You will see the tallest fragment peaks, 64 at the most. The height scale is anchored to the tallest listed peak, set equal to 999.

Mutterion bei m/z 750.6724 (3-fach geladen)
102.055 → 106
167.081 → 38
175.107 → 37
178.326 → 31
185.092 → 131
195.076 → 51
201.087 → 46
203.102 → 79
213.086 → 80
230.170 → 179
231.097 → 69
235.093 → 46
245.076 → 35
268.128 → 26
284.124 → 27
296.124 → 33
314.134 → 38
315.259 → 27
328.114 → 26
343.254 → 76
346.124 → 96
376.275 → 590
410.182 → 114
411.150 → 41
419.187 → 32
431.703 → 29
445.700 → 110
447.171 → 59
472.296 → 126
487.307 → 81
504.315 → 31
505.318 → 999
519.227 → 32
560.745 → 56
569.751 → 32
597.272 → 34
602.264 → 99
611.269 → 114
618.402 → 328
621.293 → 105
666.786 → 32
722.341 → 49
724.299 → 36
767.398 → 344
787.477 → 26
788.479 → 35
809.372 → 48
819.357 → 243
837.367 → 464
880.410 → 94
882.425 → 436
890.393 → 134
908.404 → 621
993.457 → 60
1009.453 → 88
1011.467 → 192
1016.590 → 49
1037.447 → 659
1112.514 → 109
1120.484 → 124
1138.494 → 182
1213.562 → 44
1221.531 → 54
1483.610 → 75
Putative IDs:
1. [TMT6plex]-IEC[Methylthio]ESAETTEDC[Methylthio]IEK[TMT6plex], confident, 99%
PTMs: a TMT 6/10/11-plex tag on the N-terminus, methylthio (MMTS) blocking on C3, methylthio (MMTS) blocking on C12 and a TMT 6/10/11-plex tag on K15; Precursor mass error: -1.1 ppm; Explained intensity: 85%; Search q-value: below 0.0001; Neutral mass: 2248.995 Da
Fragment assignments:
y1	376.275
y2	505.318
y3	618.402
y4	767.398
y5	882.425
y6	1011.467
y7	1112.514
y8	1213.562
b1	343.254
b2	472.296
b3	621.293
b5	837.367
b6	908.404
b7	1037.447
b8	1138.494
b11	1483.610
y2-H2O	487.307
y6-H2O	993.457
b5-H2O	819.357
b6-H2O	890.393
b8-H2O	1120.484
b9-H2O	1221.531
a1	315.259
a5	809.372
a6	880.410
a7	1009.453
internal TT-CO	175.107
internal TT-H2O	185.092
internal AE	201.087
internal TT	203.102
internal ET-H2O	213.086
internal ET	231.097
internal ED	245.076
internal TED-H2O	328.114
internal TED	346.124
internal TTED	447.171
Imm-E	102.055
whole tag	230.170

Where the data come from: The sample analysed here came from Mus musculus. Sample details: strain: C57BL/6J; material: quadriceps muscle; extract: TiO2 phosphopeptide enrichment (acetyl-lysine flow-through); sex: female; mixed groups: young, aged, aged + Corylin, pooled reference. The peptides result from digestion with trypsin. The mass spectrometer used for acquisition was Orbitrap Fusion Lumos.